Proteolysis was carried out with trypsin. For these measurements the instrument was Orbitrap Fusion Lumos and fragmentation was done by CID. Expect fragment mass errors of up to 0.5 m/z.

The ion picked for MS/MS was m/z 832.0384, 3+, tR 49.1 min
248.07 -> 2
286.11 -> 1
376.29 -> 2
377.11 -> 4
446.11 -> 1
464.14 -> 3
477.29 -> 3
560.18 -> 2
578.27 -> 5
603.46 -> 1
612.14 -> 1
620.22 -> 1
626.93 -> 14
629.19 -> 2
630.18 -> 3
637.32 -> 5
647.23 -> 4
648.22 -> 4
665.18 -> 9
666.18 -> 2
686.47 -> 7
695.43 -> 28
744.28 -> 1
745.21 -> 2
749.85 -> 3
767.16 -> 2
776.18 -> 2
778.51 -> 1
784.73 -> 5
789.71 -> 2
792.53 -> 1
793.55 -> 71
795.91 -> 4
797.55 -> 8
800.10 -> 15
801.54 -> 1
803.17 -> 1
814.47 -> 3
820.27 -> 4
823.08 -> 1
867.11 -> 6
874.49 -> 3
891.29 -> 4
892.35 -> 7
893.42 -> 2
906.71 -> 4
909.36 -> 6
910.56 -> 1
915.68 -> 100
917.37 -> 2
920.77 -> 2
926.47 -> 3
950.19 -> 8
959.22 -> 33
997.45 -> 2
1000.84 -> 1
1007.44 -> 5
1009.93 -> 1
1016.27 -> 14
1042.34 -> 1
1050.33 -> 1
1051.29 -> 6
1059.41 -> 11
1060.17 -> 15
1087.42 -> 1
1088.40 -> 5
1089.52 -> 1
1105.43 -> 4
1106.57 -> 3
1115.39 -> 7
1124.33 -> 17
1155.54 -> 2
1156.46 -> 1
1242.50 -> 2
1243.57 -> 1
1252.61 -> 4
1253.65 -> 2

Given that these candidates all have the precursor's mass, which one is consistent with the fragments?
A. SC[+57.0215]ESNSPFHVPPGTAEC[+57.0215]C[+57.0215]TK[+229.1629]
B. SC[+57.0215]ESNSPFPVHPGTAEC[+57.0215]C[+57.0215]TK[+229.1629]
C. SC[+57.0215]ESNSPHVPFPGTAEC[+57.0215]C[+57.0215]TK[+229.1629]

Best fit: B
In terms of matched b and y ions, the counts are 25 for A, 28 for B and 23 for C.

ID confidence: almost certain, 99%
Fragment ions:
376.29: y1
377.11: b3
464.14: b4
477.29: y2
626.93: y9^2+
637.32: y3
647.23: b6-H2O
665.18: b6
666.18: b6 13C
695.43: y10^2+
793.55: y12^2+
797.55: y4
867.11: y13^2+
891.29: b8-H2O
892.35: b8-NH3
893.42: b8-NH3 13C
909.36: b8
910.56: b8 13C
915.68: y14^2+
926.47: y5
950.19: y15-H2O^2+
959.22: y15^2+
1016.27: y16^2+
1059.41: y17^2+
1060.17: b19^2+
1088.40: b10-NH3
1089.52: b10-NH3 13C
1105.43: b10
1124.33: y18^2+
1242.50: b11
1243.57: b11 13C
1252.61: y9
1253.65: y9 13C